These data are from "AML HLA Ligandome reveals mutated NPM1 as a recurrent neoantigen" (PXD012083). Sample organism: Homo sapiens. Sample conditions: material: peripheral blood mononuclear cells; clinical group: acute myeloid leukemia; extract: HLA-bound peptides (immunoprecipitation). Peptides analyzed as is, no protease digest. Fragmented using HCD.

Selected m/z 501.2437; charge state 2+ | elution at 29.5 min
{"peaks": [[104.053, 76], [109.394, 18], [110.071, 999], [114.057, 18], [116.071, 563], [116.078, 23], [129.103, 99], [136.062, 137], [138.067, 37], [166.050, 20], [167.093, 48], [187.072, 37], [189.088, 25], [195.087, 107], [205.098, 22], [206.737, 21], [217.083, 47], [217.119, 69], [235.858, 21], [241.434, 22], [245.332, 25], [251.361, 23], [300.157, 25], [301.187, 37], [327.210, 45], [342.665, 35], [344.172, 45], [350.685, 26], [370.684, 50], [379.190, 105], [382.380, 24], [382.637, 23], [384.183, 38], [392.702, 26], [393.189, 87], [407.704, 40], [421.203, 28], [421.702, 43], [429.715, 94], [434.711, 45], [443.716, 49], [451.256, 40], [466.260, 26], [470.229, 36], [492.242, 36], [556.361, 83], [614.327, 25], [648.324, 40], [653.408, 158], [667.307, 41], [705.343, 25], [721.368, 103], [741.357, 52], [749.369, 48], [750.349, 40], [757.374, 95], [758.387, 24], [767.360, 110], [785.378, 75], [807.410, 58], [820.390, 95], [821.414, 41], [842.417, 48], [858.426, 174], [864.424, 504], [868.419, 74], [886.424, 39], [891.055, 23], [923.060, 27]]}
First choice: HGFREGTTP
P(correct): 95%
Modifications: none
Precursor mass error: +0.2 ppm
Share of listed intensity explained: 61%
Backbone bonds with an ion: 5 of 8
Observed mass: 1000.473 Da
Order not fixed by the main ion series: F3-G6
Peak identities: 110.071 (immonium H), 116.071 (y1), 864.424 (y8), 858.426 (a8), 767.360 (b7-H2O), 195.087 (b2), 757.374 (a7), 393.189 (b7^2+), 785.378 (b7), 868.419 (b8-H2O), 217.119 (y2), 807.410 (y7), 443.716 (b8^2+), 167.093 (a2), 434.711 (b8-H2O^2+), 667.307 (b6-NH3), 886.424 (b8), 384.183 (b7-H2O^2+), 187.072 (EG internal), 492.242 (p-H2O^2+), 342.665 (b6^2+), 300.157 (y3-H2O), 205.098 (GF internal)